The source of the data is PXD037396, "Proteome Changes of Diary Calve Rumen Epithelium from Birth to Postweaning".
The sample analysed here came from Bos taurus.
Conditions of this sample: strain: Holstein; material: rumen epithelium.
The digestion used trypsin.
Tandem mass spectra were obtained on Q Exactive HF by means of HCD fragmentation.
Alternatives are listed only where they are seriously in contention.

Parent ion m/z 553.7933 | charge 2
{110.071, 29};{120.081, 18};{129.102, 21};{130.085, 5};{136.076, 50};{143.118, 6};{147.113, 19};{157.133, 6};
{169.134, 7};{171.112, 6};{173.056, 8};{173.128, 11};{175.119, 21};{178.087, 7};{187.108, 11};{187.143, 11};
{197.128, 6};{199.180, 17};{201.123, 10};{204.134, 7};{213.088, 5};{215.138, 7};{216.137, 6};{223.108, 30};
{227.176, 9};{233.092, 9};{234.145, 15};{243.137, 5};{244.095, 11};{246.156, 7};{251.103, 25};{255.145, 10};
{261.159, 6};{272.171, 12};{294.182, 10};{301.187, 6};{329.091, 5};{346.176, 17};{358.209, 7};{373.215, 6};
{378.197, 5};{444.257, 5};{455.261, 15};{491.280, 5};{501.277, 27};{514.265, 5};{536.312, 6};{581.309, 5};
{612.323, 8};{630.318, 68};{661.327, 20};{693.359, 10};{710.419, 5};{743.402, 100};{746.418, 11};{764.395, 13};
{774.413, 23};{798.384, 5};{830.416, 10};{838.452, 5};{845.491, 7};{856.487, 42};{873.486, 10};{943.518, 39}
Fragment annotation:
| m/z | ion |
|---|---|
| 175.119 | y1 +R |
| 272.171 | y2 +P |
| 373.215 | y3 +T |
| 501.277 | y4 +Q |
| 630.318 | y5 +E |
| 743.402 | y6 +L |
| 856.487 | y7 +I |
| 943.518 | y8 +S |
| 251.103 | b2 +YS |
| 255.145 | y2-NH3 |
| 233.092 | b2-H2O |
| 346.176 | b3-H2O |
| 223.108 | a2 |
| 173.128 | int. SI-CO |
| 199.180 | int. IL-CO |
| 201.123 | int. SI |
| 227.176 | int. IL |
| 136.076 | imm Y |
Shortlist:
#1 YSILEQTPR (firm, 99%)
Monoisotopic mass: 1105.5768 Da | Error: -4.3 ppm | Share of listed intensity explained: 54% | Backbone bonds with an ion: 8 of 8 | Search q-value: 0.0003 | Taxon: Bos taurus | Measured neutral mass: 1105.572 Da | Residues whose order the peaks leave open: none